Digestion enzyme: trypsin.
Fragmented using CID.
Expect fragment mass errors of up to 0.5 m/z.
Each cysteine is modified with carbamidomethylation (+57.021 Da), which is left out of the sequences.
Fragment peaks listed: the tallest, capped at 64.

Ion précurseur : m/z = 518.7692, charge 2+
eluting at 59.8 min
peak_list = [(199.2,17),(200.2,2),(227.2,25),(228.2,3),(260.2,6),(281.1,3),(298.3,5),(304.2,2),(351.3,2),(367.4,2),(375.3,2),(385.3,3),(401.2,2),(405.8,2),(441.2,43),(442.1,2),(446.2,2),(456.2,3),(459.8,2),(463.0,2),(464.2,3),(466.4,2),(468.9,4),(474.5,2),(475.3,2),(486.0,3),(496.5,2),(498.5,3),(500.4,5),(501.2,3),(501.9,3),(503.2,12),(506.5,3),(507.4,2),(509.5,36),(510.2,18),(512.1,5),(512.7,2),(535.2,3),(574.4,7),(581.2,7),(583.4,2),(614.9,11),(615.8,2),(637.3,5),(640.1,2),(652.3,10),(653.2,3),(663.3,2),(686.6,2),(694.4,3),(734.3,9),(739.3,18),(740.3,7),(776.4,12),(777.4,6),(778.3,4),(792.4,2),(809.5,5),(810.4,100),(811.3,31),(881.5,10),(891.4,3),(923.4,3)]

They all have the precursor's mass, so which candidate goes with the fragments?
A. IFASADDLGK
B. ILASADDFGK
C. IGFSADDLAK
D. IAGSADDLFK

Final answer: B, ILASADDFGK.

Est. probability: 99%
Ions assigned: y8 810.4, p-H2O²⁺ 509.5, y8 iso1 811.3, b2 227.2, y7 739.3, a2 199.2, y6 652.3, y7 iso1 740.3, y5 581.2, b3 298.3, b5 456.2, y9 923.4, b4 385.3, y6 iso1 653.2, y3 351.3